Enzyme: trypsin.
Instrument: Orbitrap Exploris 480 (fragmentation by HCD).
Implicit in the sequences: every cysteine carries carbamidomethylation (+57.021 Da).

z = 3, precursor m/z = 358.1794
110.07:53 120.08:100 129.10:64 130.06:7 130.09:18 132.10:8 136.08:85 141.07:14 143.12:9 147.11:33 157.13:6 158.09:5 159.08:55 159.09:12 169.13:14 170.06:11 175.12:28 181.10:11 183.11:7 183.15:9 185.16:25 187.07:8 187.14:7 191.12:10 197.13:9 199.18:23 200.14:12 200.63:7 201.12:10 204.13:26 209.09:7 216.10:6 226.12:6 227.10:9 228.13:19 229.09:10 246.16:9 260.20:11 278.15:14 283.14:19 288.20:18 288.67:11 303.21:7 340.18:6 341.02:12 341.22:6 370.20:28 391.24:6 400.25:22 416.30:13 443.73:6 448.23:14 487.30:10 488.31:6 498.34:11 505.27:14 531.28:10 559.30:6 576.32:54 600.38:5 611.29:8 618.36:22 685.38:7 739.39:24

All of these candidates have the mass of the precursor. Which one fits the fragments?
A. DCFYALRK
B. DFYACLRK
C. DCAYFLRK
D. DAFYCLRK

D
For the b and y ions, the match counts are 2 for A, 4 for B, 2 for C and 8 for D.

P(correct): 98%
Annotated peaks:
* 147.11 = y1 +K
* 416.30 = y3 +LR
* 576.32 = y4 +C
* 288.67 = y4(2+)
* 739.39 = y5 +Y
* 370.20 = y5(2+)
* 443.73 = y6(2+) +F
* 187.07 = b2 +DA
* 129.10 = y1-18
* 130.09 = y1-17
* 200.14 = y3-17(2+)
* 559.30 = y4-17
* 159.08 = a2
* 120.08 = F immonium
* 136.08 = Y immonium